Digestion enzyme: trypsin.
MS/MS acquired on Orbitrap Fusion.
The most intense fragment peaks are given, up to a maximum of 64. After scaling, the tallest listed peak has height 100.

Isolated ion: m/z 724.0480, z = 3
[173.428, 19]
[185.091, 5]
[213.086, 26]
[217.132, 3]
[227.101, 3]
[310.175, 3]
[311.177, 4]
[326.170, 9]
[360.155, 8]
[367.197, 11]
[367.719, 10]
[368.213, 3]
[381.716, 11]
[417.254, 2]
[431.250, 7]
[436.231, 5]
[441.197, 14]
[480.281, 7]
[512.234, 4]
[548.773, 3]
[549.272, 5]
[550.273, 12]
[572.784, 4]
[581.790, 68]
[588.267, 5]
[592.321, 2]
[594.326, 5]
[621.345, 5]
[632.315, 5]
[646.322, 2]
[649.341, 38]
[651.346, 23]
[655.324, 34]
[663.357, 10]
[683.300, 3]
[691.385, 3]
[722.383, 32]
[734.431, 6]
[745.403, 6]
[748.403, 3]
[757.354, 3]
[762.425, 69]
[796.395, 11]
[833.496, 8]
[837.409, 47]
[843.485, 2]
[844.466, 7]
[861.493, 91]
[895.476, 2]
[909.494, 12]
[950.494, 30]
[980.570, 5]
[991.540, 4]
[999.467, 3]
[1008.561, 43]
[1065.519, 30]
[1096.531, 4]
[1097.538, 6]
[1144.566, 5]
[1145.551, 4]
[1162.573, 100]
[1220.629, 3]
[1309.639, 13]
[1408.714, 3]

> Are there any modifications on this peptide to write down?
No.

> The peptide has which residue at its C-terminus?
Lysine, i.e. K.

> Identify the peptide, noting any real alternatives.
VAGHANVLVFPDLDAGNIGYK 0.99

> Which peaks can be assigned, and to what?
310.18 → y2
367.20 → y3
480.28 → y4
594.33 → y5
651.35 → y6
722.38 → y7
837.41 → y8
950.49 → y9
1065.52 → y10
1162.57 → y11
581.79 → y11++
1309.64 → y12
655.32 → y12++
1408.71 → y13
436.23 → b5
550.27 → b6
649.34 → b7
762.43 → b8
381.72 → b8++
861.49 → b9
431.25 → b9++
1008.56 → b10
1144.57 → y11-H2O
1145.55 → y11-NH3
572.78 → y11-H2O++
646.32 → y12-H2O++
632.32 → b7-NH3
745.40 → b8-NH3
843.49 → b9-H2O
844.47 → b9-NH3
991.54 → b10-NH3
621.35 → a7
734.43 → a8
833.50 → a9
980.57 → a10
185.09 → internal PD-CO
213.09 → internal PD
326.17 → internal PDL
360.16 → internal FPD
441.20 → internal PDLD
512.23 → internal PDLDA

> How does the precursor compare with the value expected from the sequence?
The calculated m/z equals 724.0479; accordingly, the error equals +0.1 ppm.

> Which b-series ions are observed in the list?
b5, b6, b7, b8, b9 and b10.

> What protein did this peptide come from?
Phosphate acetyltransferase (pta, A0A3E2VGQ7, Enterocloster citroniae), residues 263 to 283; number of other genes with the same peptide: 1.

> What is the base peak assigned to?
Identity of m/z 1162.573: y11 - the last 11 residues (PDLDAGNIGYK), charge 1+.